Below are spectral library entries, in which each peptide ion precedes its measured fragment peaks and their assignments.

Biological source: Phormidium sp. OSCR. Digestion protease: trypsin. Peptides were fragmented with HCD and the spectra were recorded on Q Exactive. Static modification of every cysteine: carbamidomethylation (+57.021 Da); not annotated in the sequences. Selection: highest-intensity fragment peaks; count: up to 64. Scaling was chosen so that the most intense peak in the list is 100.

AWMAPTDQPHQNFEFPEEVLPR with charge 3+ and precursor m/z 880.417
187.086  28
199.107  2 (int(PT))
213.103  3
230.129  25 (a2)
235.119  4 (int(PH))
255.145  2 (y2-NH3)
258.123  100 (b2)
272.106  3
272.171  12 (y2)
314.135  3 (int(PTD))
318.127  3 (int(WM))
331.161  2
344.141  6
363.176  2 (int(QPH))
385.255  7 (y3)
389.164  35 (b3)
420.235  4 (y7^2+)
432.206  2 (a4)
442.192  8 (b4-H2O)
460.201  10 (b4)
484.325  6 (y4)
513.230  3
613.365  6 (y5)
676.301  4 (int(PTDQPH))
736.900  2
738.365  3
742.407  3 (y6)
804.361  4
821.404  4 (y13^2+)
830.438  2
839.461  29 (y7)
861.421  2 (y14-NH3^2+)
869.930  10 (y14^2+)
918.403  2
924.951  3 (y15-H2O^2+)
925.449  6 (y15-NH3^2+)
933.956  3 (y15^2+)
947.504  2
986.528  12 (y8)
991.467  3 (y16^2+)
1042.002  3 (y17^2+)
1050.522  2
1065.484  2
1081.523  3 (y18-H2O^2+)
1082.015  8 (y18-NH3^2+)
1090.523  41 (y18^2+)
1115.573  8 (y9)
1117.545  4
1126.040  12 (y19^2+)
1134.591  2
1191.565  11 (y20^2+)
1194.516  4
1204.619  2
1205.635  4
1262.642  6 (y10)
1341.592  5
1342.577  4
1376.681  12 (y11)
1378.668  3
1412.622  3
1487.721  3 (y12-NH3)
1504.734  6 (y12)
1641.802  3 (y13)
1738.857  11 (y14)
Posterior probability: 0.99

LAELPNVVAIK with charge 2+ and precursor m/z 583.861
82.275  4
84.045  10 (immonium E-H2O)
84.081  6 (immonium K-NH3)
86.097  100 (immonium L/I)
96.906  4
101.071  8
102.055  11 (immonium E)
104.053  4
110.072  4
115.087  3
120.081  18
129.102  9 (y1-H2O)
130.086  4 (y1-NH3)
136.076  30
143.118  6 (int(VA-CO))
147.113  10 (y1)
148.060  2
157.133  53 (a2)
159.092  5
160.079  2
171.113  3 (int(VA))
173.092  3 (int(AE-CO))
173.128  4
175.119  11
183.113  2
185.128  73 (b2)
197.129  7
199.181  2
201.087  11 (int(AE))
201.123  4
212.103  8 (int(PN))
215.139  11 (int(EL-CO))
233.129  2
235.108  3
243.133  7 (int(EL))
247.075  3
249.160  14
260.196  3 (y2)
272.177  4
286.176  4 (a3)
311.171  14 (int(PNV))
314.171  50 (b3)
331.233  9 (y3)
370.737  9 (y7^2+)
399.261  6 (a4)
410.240  8 (int(PNVV))
427.259  3 (b4)
430.302  6 (y4)
464.250  3
469.257  3
481.276  13 (int(PNVVA))
529.372  3 (y5)
594.362  11 (int(PNVVAI))
598.301  2
643.407  4 (y6)
723.410  3
740.466  68 (y7)
761.359  6
853.548  12 (y8)
866.455  3
872.398  3
889.423  6
982.594  12 (y9)
1053.634  4 (y10)
Posterior probability: 0.99

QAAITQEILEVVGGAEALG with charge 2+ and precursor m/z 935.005
141.065  15
157.132  23 (int(AI-CO))
185.127  23 (int(AI))
186.086  29 (int(GGA))
189.122  26 (y2)
200.102  25 (b2)
201.086  65 (int(AE))
214.117  15 (int(VGG))
243.131  17 (int(EI))
258.107  30 (int(QE))
271.138  35 (b3)
272.122  30 (int(AEA))
285.154  17 (int(VGGA))
297.117  21
315.128  59 (int(GGAE))
329.143  21 (int(GAEA))
339.200  22
359.153  14 (int(TQE))
367.195  18 (b4-NH3)
384.222  30 (b4)
386.163  60
396.184  13
410.200  20
414.193  35
468.243  18 (b5-NH3)
471.253  18
472.237  19 (int(ITQE))
481.238  13
484.771  31
485.232  21
499.247  60 (y6-H2O)
513.263  20
549.292  80
574.280  14 (y7)
584.301  15
585.322  15
589.821  23
598.316  22
598.826  95
613.324  16 (b6)
639.353  17
648.360  57
673.347  19 (y8)
676.870  35
705.381  28
714.364  16
724.357  16 (b7-H2O)
725.339  34 (b7-NH3)
727.390  17
742.368  39 (b7)
755.390  14
826.426  13
837.442  20 (b8-H2O)
838.426  25 (b8-NH3)
855.452  63 (b8)
951.512  18 (b9-NH3)
968.534  38 (b9)
969.525  20
1079.566  22 (b10-H2O)
1080.556  19 (b10-NH3)
1097.576  100 (b10)
1178.635  22 (b11-H2O)
1196.644  65 (b11)
1295.714  22 (b12)
Posterior probability: 0.99

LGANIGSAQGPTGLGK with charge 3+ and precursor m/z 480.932
70.066  32 (immonium P)
72.081  28
74.061  7 (y1^2+)
84.045  42 (immonium Q-NH3)
84.081  17 (immonium K-NH3)
86.097  100 (immonium L/I)
87.056  14 (immonium N)
88.040  18
101.071  28 (immonium Q)
110.072  8
120.081  36
127.087  10
129.065  7
129.102  15 (y1-H2O)
130.086  6 (y1-NH3)
131.081  5
136.076  14
141.102  7
143.118  6 (a2)
144.066  6
147.113  10 (y1)
169.097  6
171.113  17 (b2)
175.119  18
183.112  5
186.088  7
186.124  43 (y2-H2O)
189.087  9
199.071  11
199.180  5
200.103  7
200.140  8
201.123  6
204.134  17 (y2)
214.119  7
228.134  5 (int(GLG))
243.109  7 (int(GAN))
256.128  5 (int(GPT))
270.108  9
286.674  7 (y6^2+)
303.177  8
311.171  8
317.218  5 (y3)
328.198  7 (a4)
356.192  14 (b4)
370.207  7 (y8-H2O^2+)
374.240  17 (y4)
398.241  7
406.169  6
424.256  6
426.234  6 (int(PTGLG))
462.245  5
469.278  6 (b5)
475.224  7
475.285  9 (y5)
526.241  8
572.339  17 (y6)
578.293  7
595.316  7 (b7-H2O)
596.306  5 (b7-NH3)
629.360  34 (y7)
632.358  5
740.396  6 (y8-NH3)
747.386  10
Posterior probability: 0.99